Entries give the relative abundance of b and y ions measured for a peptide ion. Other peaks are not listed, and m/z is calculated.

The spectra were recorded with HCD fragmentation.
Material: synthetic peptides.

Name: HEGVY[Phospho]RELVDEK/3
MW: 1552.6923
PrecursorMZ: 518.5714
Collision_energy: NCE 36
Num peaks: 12
147.113 45 y1
267.109 67 b2
276.155 45 y2
391.182 15 y3
423.199 4 b4
476.190 18 b7++
490.251 16 y4
532.732 100 b8++
582.266 13 b9++
639.779 71 b10++
644.303 34 y10++
1064.456 3 b8

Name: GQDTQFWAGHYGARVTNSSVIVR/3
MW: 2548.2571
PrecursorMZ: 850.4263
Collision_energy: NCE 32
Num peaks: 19
175.119 14 y1
186.087 17 b2
301.114 14 b3
402.162 12 b4
530.221 5 b5
629.865 12 y12++
677.289 6 b6
711.397 22 y13++
779.926 14 y14++
808.437 55 y15++
843.955 77 y16++
875.495 3 y8
936.995 100 y17++
974.563 3 y9
1010.529 88 y18++
1074.558 33 y19++
1125.082 12 y20++
1182.596 28 y21++
1188.080 5 b22++

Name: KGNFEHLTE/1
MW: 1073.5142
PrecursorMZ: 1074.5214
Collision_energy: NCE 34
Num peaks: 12
186.124 2 b2
300.167 4 b3
447.235 10 b4
499.251 44 y4
576.278 32 b5
628.294 9 y5
713.337 97 b6
775.362 5 y6
826.421 100 b7
889.405 4 y7
927.468 29 b8
946.427 8 y8

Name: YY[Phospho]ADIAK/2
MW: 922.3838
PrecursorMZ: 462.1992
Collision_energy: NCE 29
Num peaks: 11
147.113 55 y1
218.150 48 y2
331.234 36 y3
407.100 65 b2
446.261 13 y4
478.137 22 b3
517.298 76 y5
593.164 91 b4
706.248 17 b5
760.328 100 y6
777.286 3 b6

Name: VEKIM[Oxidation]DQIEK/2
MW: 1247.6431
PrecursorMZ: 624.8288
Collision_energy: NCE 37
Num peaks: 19
147.113 91 y1
229.118 59 b2
276.155 66 y2
357.213 16 b3
366.683 3 b6++
389.239 39 y3
430.713 11 b7++
470.297 41 b4
510.773 96 y8++
517.298 50 y4
575.295 26 y9++
617.333 15 b5
632.325 69 y5
732.360 16 b6
779.360 100 y6
860.418 27 b7
892.444 89 y7
1020.539 53 y8
1149.582 9 y9

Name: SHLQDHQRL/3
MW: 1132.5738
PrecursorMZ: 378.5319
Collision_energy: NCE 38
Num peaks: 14
132.102 2 y1
225.098 100 b2
277.164 18 y4++
288.203 18 y2
334.677 4 y5++
338.182 18 b3
398.707 6 y6++
416.262 65 y3
455.249 4 y7++
466.241 4 b4
553.320 53 y4
668.347 29 y5
796.406 18 y6
909.490 4 y7